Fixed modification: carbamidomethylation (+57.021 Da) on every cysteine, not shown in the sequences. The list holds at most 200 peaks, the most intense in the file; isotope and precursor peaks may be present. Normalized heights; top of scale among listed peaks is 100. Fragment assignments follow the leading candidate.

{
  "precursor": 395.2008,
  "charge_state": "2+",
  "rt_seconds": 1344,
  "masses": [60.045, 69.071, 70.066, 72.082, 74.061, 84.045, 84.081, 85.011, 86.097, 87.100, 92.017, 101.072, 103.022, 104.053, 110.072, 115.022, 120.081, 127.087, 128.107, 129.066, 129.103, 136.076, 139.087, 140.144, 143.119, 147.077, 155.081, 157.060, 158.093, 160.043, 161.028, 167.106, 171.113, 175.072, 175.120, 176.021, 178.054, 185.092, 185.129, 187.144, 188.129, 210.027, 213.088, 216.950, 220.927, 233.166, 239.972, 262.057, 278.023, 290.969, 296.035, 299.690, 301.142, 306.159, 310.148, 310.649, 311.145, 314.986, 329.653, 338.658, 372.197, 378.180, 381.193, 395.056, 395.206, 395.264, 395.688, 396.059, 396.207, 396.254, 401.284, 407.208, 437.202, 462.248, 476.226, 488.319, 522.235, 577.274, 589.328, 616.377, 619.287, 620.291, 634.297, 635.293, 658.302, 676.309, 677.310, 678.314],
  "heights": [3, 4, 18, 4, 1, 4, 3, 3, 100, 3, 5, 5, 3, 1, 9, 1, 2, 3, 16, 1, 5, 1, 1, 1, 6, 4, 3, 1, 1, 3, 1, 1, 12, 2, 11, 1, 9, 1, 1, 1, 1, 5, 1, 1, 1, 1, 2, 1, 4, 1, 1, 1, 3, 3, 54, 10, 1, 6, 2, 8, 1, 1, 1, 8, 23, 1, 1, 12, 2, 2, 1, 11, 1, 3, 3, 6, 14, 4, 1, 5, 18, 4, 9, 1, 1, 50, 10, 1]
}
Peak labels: y1 at 175.120, y2 at 306.159, y3 at 407.208, y4 at 522.235, y5 at 619.287, y5++ at 310.148, y6 at 676.309, y6++ at 338.658, b2 at 171.113, y1-NH3 at 158.093, y5-H2O++ at 301.142, y6-H2O at 658.302, y6-H2O++ at 329.653, a2 at 143.119, int. GP-CO at 127.087, int. GP at 155.081, int. PD-CO at 185.092, int. PD at 213.088, P immonium at 70.066, T immonium at 74.061, L/I immonium at 86.097, M immonium at 104.053, L/I immonium M+1 at 87.100, y5++ M+1 at 310.649, y5 M+1 at 620.291, y6 M+1 at 677.310, y6 M+2 at 678.314
Peptide candidates:
#1 IGPDTMR | very strong, 99%
Formula: C32H56N10O11S
Bonds covered: 6 of 6
Precursor neutral mass: 788.387 Da
Stretches of unproven order: none

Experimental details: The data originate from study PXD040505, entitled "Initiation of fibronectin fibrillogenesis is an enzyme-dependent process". The sample originates from Homo sapiens. The proteins were cleaved with trypsin. Fragmentation by HCD.